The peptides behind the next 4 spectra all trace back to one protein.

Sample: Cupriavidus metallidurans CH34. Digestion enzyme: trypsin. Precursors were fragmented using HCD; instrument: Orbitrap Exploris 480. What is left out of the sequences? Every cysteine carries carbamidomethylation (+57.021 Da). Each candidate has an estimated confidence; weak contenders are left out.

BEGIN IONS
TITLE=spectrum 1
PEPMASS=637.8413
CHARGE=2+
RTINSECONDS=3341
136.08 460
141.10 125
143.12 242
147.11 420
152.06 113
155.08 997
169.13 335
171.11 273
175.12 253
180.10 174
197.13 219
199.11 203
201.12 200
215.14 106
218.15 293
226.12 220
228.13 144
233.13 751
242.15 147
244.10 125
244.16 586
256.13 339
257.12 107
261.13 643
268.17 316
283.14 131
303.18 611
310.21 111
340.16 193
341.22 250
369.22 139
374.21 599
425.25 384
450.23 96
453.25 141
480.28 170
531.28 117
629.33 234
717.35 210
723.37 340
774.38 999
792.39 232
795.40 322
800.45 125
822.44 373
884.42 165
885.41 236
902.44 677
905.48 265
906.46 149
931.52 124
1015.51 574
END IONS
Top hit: PGAGGIVGADYVAK, almost certain, 99%
Interpreted peaks: {"Imm-Y": 136.08, "y1": 147.11, "b2": 155.08, "y2-NH3": 201.12, "y2": 218.15, "b3": 226.12, "internal-GGI": 228.13, "b4": 283.14, "b5": 340.16, "internal-IVGA": 341.22, "a6": 425.25, "b6": 453.25, "y4": 480.28, "prec-NH3²⁺": 629.33, "y7": 723.37, "b10": 795.40, "y8": 822.44}

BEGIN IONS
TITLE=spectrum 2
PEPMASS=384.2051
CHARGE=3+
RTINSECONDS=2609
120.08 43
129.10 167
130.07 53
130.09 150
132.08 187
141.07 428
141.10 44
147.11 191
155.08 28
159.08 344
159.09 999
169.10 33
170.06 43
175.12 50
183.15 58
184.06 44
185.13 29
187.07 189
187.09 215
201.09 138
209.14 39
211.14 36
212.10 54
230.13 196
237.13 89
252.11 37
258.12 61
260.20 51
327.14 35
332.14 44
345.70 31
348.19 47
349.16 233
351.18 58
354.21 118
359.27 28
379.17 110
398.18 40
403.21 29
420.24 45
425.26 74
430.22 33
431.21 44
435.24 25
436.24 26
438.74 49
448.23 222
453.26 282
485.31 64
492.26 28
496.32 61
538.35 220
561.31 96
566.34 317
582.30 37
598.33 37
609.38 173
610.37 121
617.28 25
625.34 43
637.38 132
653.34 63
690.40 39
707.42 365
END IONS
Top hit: ADAWPNHVIK, almost certain, 99%
Interpreted peaks: {"y1-H2O": 129.10, "y1-NH3": 130.09, "y1": 147.11, "a2": 159.08, "Imm-W": 159.09, "b2": 187.07, "y2": 260.20, "y6-NH3²⁺": 345.70, "internal-PNH": 349.16, "internal-NHV": 351.18, "y6²⁺": 354.21, "y3": 359.27, "internal-WPN": 398.18, "y7-NH3²⁺": 438.74, "internal-PNHV": 448.23, "y4": 496.32, "internal-PNHVI": 561.31, "y6-NH3": 690.40, "y6": 707.42}

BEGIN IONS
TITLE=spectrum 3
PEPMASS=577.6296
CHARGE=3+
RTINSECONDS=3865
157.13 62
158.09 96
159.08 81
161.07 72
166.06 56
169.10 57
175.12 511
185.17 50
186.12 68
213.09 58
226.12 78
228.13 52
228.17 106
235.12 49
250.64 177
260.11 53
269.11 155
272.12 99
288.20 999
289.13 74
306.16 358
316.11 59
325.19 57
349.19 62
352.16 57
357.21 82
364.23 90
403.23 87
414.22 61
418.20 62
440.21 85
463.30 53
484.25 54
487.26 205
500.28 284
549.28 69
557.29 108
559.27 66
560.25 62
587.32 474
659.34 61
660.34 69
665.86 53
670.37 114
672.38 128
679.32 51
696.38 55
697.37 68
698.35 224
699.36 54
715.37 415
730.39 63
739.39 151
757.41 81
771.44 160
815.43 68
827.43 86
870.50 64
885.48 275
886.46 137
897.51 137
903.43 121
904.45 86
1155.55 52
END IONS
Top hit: KLN[Deamidated]AELSAGMQSPDIR, highly likely, 95%
Interpreted peaks: {"y1-NH3": 158.09, "internal-SA": 159.08, "y1": 175.12, "internal-PD": 213.09, "y4²⁺": 250.64, "internal-MQ": 260.11, "y2": 288.20, "internal-N[Deamidated]AE": 316.11, "y6-H2O²⁺": 349.19, "b3": 357.21, "y3": 403.23, "y4": 500.28, "b5": 557.29, "y5": 587.32, "b6": 670.37, "y13-NH3²⁺": 679.32, "y6-H2O": 697.37, "y6-NH3": 698.35, "y6": 715.37, "b7-H2O": 739.39, "b7": 757.41, "b9": 885.48, "y8": 903.43}

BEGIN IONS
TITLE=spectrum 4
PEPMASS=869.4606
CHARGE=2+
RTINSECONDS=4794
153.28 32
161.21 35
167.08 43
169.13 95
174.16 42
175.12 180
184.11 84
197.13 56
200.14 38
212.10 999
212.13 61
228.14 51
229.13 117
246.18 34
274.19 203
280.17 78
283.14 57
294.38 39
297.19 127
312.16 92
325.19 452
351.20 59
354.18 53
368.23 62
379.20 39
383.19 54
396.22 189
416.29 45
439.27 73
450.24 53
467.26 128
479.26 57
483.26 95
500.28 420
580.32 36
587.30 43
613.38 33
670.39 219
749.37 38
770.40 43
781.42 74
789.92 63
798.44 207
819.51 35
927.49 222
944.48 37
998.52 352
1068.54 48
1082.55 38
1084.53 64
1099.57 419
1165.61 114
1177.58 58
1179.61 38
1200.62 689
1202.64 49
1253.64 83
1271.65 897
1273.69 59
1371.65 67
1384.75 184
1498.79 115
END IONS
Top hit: AAPNIATTAEQGLPEVR, almost certain, 99%
Interpreted peaks: {"y1": 175.12, "internal-PN-CO": 184.11, "internal-NI-CO": 200.14, "internal-PN": 212.10, "internal-NI": 228.14, "y2": 274.19, "internal-APN": 283.14, "internal-PNI": 325.19, "b4": 354.18, "internal-APNI": 396.22, "a5": 439.27, "b5-NH3": 450.24, "b5": 467.26, "y4-NH3": 483.26, "y4": 500.28, "y6": 670.39, "y7-NH3": 781.42, "y15-NH3²⁺": 789.92, "y7": 798.44, "y8": 927.49, "y9": 998.52, "b11": 1068.54, "y10-NH3": 1082.55, "y10": 1099.57, "y11": 1200.62, "y12-H2O": 1253.64, "y12": 1271.65, "y13": 1384.75, "y14": 1498.79}

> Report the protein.
Extra-cytoplasmic Solute Receptor (bug, Q1LIS8).

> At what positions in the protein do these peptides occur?
ADAWPNHVIK (27-36), PGAGGIVGADYVAK (72-85), AAPNIATTAEQGLPEVR (231-247), KLNAELSAGMQSPDIR (267-282).

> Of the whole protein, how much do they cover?
Coverage: 57 of 323 residues, 18%.